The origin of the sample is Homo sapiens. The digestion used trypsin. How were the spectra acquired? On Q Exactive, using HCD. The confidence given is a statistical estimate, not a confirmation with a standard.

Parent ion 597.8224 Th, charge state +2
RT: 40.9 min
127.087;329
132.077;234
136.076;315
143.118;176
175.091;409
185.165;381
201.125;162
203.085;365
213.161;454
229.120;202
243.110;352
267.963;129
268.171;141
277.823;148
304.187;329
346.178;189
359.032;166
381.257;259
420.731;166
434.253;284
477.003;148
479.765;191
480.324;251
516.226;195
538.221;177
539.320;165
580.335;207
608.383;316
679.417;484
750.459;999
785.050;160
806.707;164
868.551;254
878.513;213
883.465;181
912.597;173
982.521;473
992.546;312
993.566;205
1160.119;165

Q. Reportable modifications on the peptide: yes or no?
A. Yes, the peptide bears a heavy SILAC label on R11.

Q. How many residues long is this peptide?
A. Length: 11 residues.

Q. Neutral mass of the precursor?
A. 1193.630 Da, found by subtracting 1.00728 from the m/z and multiplying the difference by 2.

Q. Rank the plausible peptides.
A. AMNQAAQVLSR(+6) [confident, 99%]

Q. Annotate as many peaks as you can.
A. 175.091 -> a2, 203.085 -> b2, 268.171 -> y2, 381.257 -> y3, 480.324 -> y4, 516.226 -> b5, 608.383 -> y5, 679.417 -> y6, 750.459 -> y7, 878.513 -> y8, 992.546 -> y9

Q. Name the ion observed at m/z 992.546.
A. At m/z 992.546: y9, corresponding to the last 9 residues (NQAAQVLSR), charge 1+.

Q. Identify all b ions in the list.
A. b2 and b5.

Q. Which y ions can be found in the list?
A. y2, y3, y4, y5, y6, y7, y8 and y9.